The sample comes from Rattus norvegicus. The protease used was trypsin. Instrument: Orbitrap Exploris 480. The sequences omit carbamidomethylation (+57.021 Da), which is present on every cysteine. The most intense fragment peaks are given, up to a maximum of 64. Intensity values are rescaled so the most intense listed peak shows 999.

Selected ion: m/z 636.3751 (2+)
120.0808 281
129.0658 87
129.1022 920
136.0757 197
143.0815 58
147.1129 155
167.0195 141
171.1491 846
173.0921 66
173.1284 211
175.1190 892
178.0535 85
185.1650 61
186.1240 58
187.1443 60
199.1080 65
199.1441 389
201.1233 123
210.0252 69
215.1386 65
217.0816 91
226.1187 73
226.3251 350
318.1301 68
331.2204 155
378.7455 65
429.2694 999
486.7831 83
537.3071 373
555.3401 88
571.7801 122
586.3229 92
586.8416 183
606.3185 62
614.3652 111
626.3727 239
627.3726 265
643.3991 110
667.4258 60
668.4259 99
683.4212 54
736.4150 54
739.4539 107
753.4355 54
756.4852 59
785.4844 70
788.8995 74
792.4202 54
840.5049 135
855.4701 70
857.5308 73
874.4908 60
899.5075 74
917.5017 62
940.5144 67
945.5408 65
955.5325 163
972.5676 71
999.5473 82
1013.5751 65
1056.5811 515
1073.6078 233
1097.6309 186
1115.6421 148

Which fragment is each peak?
171.1491: a2, 173.1284: VT-CO internal, 175.1190: y1, 187.1443: TL-CO internal, 199.1441: b2, 201.1233: VT internal, 215.1386: TL internal, 217.0816: TD internal, 318.1301: TDT internal, 331.2204: y2, 378.7455: y6++, 429.2694: y7++, 486.7831: y8++, 537.3071: y9++, 555.3401: y4-NH3, 586.8416: y10++, 626.3727: y5-NH3, 627.3726: p-H2O++, 643.3991: y5, 739.4539: y6-NH3, 756.4852: y6, 840.5049: y7-NH3, 857.5308: y7, 955.5325: y8-NH3, 972.5676: y8, 1056.5811: y9-NH3, 1073.6078: y9, 1097.6309: b10

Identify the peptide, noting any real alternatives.
VVTDTLAQIRR
Conf.: almost certain, 99%
Not ruled out: none found

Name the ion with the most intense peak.
That peak, m/z 429.2694, is y7++: the last 7 residues (TLAQIRR), charge 2+.

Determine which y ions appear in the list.
y1, y2, y5, y6, y7, y8, y9 and y10.

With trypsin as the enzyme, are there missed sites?
The sequence shows 1: after R10.

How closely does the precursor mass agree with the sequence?
m/z calculated: 636.3751. Resulting error: -0.1 ppm.